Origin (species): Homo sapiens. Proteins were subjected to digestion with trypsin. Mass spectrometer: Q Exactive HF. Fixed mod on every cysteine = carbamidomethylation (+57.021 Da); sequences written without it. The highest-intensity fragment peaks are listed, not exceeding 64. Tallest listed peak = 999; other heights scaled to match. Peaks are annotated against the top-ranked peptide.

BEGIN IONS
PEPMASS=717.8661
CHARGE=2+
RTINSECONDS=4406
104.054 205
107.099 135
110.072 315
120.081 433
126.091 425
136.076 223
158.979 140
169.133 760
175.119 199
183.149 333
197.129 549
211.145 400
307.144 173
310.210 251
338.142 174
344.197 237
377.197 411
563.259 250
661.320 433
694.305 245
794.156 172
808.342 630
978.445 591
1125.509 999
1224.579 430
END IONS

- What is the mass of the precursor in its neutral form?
  1433.718 Da. Working: subtract the proton mass 1.00728 from the m/z, then multiply by 2.

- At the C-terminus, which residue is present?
  Arginine [R].

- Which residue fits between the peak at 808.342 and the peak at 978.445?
  The step is 170.103; lysine (K) with acetylation has residue mass 170.106 and matches it.

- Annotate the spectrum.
  y1 +R at 175.119, y3 +AM at 377.197, y5 +AD at 563.259, y6 +M at 694.305, y7 +N at 808.342, y8 +K(+42.01) at 978.445, y9 +F at 1125.509, y10 +V at 1224.579, y11++ +P at 661.320, b2 +IP at 211.145, b3 +V at 310.210, a2 at 183.149, internal PV-CO at 169.133, internal PV at 197.129, internal PVF at 344.197, imm. M at 104.054, imm. F at 120.081, imm. K(ac)-NH3 at 126.091

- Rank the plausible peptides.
  IPVFK(+42.01)NMADAMR
Estimated confidence: firm

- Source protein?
  ATP-citrate synthase (ACLY, P53396), residues 550 to 561.

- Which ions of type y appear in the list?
  y1, y3, y5, y6, y7, y8, y9, y10 and y11.

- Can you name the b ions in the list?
  b2 and b3.